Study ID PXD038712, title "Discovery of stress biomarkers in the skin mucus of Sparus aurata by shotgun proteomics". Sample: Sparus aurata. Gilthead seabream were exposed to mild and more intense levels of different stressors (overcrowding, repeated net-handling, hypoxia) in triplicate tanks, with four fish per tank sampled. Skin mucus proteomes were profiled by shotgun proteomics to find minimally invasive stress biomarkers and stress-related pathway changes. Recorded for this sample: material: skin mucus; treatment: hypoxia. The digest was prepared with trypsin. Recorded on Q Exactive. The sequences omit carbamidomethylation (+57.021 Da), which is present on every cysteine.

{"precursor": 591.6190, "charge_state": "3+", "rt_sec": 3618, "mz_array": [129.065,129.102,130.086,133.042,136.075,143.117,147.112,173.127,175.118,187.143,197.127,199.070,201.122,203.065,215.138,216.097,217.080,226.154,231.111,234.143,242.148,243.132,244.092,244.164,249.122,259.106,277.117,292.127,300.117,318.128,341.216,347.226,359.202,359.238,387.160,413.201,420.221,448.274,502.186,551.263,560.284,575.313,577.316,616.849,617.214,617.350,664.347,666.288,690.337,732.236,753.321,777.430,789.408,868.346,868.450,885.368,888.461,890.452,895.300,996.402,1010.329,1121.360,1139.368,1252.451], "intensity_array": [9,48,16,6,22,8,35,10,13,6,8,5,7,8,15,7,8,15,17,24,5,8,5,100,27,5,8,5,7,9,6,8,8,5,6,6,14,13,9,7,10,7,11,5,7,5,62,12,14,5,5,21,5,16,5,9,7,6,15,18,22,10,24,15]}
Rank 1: KYQMDSDQLSETLSK
Confidence: 0.99
Modifications: none
Elemental formula: C74H121N19O29S
Theoretical neutral mass: 1771.8298 Da
Explained intensity: 42%
Order not fixed by the main ion series: K1-Q3
Peak labels:
| m/z | ion |
|---|---|
| 129.10 | y1-18 |
| 130.09 | y1-17 |
| 136.08 | imm Y |
| 147.11 | y1 |
| 234.14 | y2 |
| 300.12 | int(SET-18) |
| 318.13 | int(SET) |
| 347.23 | y3 |
| 420.22 | b3 |
| 448.27 | y4 |
| 551.26 | b4 |
| 560.28 | y5-17 |
| 577.32 | y5 |
| 664.35 | y6 |
| 666.29 | b5 |
| 753.32 | b6 |
| 777.43 | y7 |
| 868.35 | b7 |
| 888.46 | y8-17 |
| 996.40 | b8 |